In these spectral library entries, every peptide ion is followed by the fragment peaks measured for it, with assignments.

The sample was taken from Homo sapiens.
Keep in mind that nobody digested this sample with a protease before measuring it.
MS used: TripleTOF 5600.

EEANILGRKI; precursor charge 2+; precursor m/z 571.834
84.08 / 220
129.10 / 159
129.11 / 98 Imm-R
139.13 / 92
167.08 / 94
171.19 / 156
186.09 / 382
195.08 / 158
203.10 / 127
231.10 / 495 a2+
241.07 / 124
241.08 / 285 b2-H2O+
259.09 / 326 b2+
312.11 / 117 b3-H2O+
399.27 / 103 y3-NH3+
425.15 / 104
425.19 / 99
444.17 / 131 b4+
451.28 / 91
455.31 / 132
473.31 / 243
473.32 / 472 y4+
506.29 / 92 b9++
539.24 / 94 b5-H2O+
539.26 / 182
562.84 / 357
568.40 / 96
586.39 / 323
586.40 / 254 y5+
586.41 / 466
586.42 / 429
596.40 / 157
699.48 / 160 y6+
699.50 / 155
719.48 / 108
721.46 / 117
761.28 / 118
771.49 / 173
808.45 / 116
813.53 / 359 y7+
813.56 / 89
813.57 / 161
867.55 / 121
884.57 / 565 y8+
884.59 / 318
900.38 / 124
900.52 / 124
995.61 / 171
1016.61 / 129
1029.56 / 173
1029.60 / 91
1106.63 / 163
1113.50 / 311
1124.64 / 1000
1137.73 / 134
1142.53 / 224
1142.56 / 436
1142.59 / 364
1142.62 / 364
1142.66 / 364
1142.76 / 129
1329.82 / 190
1339.71 / 174
2058.20 / 109
Reliability: 0.99